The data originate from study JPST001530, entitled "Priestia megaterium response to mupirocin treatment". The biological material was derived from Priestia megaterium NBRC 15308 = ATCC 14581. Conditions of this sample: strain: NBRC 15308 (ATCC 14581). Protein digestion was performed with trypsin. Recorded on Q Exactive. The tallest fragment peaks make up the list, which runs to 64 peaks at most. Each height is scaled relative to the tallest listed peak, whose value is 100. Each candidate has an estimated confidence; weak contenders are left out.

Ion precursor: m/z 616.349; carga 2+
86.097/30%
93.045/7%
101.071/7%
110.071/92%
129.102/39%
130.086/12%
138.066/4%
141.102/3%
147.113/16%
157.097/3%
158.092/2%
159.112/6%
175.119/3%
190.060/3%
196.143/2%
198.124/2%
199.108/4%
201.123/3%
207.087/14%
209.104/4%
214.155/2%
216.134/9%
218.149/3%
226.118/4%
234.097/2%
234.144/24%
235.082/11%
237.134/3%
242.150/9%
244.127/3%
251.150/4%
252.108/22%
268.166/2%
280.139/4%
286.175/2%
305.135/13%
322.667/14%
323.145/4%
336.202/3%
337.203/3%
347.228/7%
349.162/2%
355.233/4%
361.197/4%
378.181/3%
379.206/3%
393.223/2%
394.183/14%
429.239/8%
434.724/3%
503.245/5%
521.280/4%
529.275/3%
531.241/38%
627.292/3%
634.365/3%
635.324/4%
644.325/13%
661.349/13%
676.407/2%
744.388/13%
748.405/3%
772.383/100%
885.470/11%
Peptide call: HNAAHIQIISK 0.99
Mods: none
Molecular formula: C54H90N18O15
Share of listed intensity explained: 82%
Bonds covered: 9 of 10
Source protein: Pyruvate kinase (pyk, A0A0B6AVB4)
Position in protein: 210-220
Observed mass: 1230.683 Da
Annotation:
b7: 772.38
immonium H: 110.07
y1-H2O: 129.10
b5: 531.24
immonium L/I: 86.10
y2: 234.14
b2: 252.11
y1: 147.11
b6²⁺: 322.67
b4: 394.18
a7: 744.39
b6: 644.33
b3-H2O: 305.14
y1-NH3: 130.09
b8: 885.47
b2-NH3: 235.08
y2-H2O: 216.13
internal-IQ: 242.15
immonium Q: 101.07
y3: 347.23
a5: 503.25
internal-AH: 209.10
internal-AAH: 280.14
b3: 323.15
internal-HI: 251.15
internal-IQI: 355.23
internal-HIQ: 379.21
b7-NH3²⁺: 378.18
b8-NH3²⁺: 434.72
internal-IS: 201.12
b6-NH3: 627.29
internal-IQ-CO: 214.16
b2-H2O: 234.10
y5-NH3²⁺: 286.18
internal-AAHI: 393.22